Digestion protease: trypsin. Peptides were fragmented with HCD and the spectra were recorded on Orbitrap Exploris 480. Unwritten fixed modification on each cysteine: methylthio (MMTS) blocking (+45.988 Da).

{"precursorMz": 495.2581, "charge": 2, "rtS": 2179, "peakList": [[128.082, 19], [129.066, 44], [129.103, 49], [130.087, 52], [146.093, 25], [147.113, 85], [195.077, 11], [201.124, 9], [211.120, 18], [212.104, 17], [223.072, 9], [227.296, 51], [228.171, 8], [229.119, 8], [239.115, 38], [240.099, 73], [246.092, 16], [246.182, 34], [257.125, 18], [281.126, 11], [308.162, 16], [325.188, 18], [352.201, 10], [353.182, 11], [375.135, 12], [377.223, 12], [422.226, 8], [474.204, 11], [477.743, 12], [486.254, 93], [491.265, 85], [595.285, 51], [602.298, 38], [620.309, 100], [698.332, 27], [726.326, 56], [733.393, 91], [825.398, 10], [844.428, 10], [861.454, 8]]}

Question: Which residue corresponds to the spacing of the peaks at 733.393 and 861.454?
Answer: The interval measures 128.061 and matches glutamine (Q), residue mass 128.059.

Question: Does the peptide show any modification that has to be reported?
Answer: None.

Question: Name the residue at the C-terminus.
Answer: Lysine, written K.

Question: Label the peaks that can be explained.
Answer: y1 = 147.113; y2 = 246.182; y3 = 377.223; y5 = 491.265; y6 = 620.309; y7 = 733.393; y8 = 861.454; b2 = 257.125; y1-H2O = 129.103; y1-NH3 = 130.087; y2-H2O = 228.171; y6-H2O = 602.298; y8-NH3 = 844.428; y8-H2O++ = 422.226; b2-H2O = 239.115; b2-NH3 = 240.099; b3-H2O = 352.201; b3-NH3 = 353.182; b6-H2O = 595.285; b7-H2O = 726.326; b8-H2O = 825.398; parent-H2O++ = 486.254; int(GGM) = 246.092; int(EGGM) = 375.135

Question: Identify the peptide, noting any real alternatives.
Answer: QQIEGGMVK
Est. probability: 0.99
Competing matches: none

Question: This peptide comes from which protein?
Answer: RNA pseudouridine synthase 7 (At5g51140, Q9LU60), residues 208 to 216; the same sequence is also encoded elsewhere (other genes: 5).